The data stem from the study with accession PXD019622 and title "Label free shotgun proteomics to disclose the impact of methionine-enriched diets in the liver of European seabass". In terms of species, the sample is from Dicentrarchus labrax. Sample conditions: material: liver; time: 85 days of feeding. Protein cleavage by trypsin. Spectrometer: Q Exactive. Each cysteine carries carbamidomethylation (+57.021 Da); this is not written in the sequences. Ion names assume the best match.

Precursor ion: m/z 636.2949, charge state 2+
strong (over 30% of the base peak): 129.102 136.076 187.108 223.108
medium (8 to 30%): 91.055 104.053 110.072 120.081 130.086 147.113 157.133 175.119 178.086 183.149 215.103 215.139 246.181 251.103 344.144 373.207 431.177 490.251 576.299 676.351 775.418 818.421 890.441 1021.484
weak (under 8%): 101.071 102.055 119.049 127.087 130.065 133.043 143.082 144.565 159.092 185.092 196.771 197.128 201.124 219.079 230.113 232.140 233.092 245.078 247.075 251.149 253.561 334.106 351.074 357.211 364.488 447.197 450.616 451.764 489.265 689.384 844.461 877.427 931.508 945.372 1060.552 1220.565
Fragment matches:
147.113	y1 +K
246.181	y2 +V
490.251	y4 +DE
676.351	y6 +SV
775.418	y7 +V
890.441	y8 +D
1021.484	y9 +M
251.103	b2 +YS
129.102	y1-H2O
130.086	y1-NH3
357.211	y3-H2O
233.092	b2-H2O
223.108	a2
334.106	int SMD
344.144	int VDE
431.177	int SVDE
102.055	E immonium
104.053	M immonium
136.076	Y immonium
Possible identities:
* YSMDVSVDEVK (prob. 0.99)
Molecular formula: C54H86N12O21S | Theoretical neutral mass: 1270.5751 Da | Matched intensity: 49% | Cleavages seen: 7 of 10 | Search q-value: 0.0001 | Organism: Dicentrarchus labrax | Observed mass: 1270.575 Da